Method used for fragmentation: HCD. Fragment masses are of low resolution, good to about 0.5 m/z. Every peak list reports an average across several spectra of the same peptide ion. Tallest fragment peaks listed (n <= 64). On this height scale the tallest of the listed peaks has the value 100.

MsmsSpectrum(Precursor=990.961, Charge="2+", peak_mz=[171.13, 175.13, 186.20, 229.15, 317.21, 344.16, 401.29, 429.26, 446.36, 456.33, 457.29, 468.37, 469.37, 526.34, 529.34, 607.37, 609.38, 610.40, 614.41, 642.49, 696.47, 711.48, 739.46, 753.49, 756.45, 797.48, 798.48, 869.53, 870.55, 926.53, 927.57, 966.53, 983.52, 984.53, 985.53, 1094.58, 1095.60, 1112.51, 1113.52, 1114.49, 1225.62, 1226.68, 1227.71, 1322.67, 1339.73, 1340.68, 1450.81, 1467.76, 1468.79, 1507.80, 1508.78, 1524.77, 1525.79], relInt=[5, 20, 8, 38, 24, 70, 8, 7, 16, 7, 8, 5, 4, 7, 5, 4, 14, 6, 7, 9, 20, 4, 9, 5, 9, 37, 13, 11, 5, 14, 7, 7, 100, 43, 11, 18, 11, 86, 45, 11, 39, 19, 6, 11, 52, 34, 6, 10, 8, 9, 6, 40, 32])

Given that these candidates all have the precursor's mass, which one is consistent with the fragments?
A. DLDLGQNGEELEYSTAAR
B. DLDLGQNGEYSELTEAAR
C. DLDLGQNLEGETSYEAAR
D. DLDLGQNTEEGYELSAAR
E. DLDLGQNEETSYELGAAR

DLDLGQNLEGETSYEAAR, candidate C.

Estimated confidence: almost certain
Interpreted peaks: 175.13 [y1], 229.15 [b2], 317.21 [y3], 344.16 [b3], 446.36 [y4], 457.29 [b4], 609.38 [y5], 610.40 [y5 isotope], 614.41 [a6], 642.49 [b6], 696.47 [y6], 739.46 [b7-NH3], 756.45 [b7], 797.48 [y7], 798.48 [y7 isotope], 869.53 [b8], 870.55 [b8 isotope], 926.53 [y8], 927.57 [y8 isotope], 966.53 [y9-NH3], 983.52 [y9], 984.53 [y9 isotope], 1094.58 [y10-H2O], 1095.60 [y10-H2O isotope], 1112.51 [y10], 1113.52 [y10 isotope], 1225.62 [y11], 1226.68 [y11 isotope], 1322.67 [y12-NH3], 1339.73 [y12], 1340.68 [y12 isotope], 1450.81 [y13-NH3], 1467.76 [y13], 1468.79 [y13 isotope], 1507.80 [a14 or y14-NH3], 1524.77 [y14], 1525.79 [y14 isotope]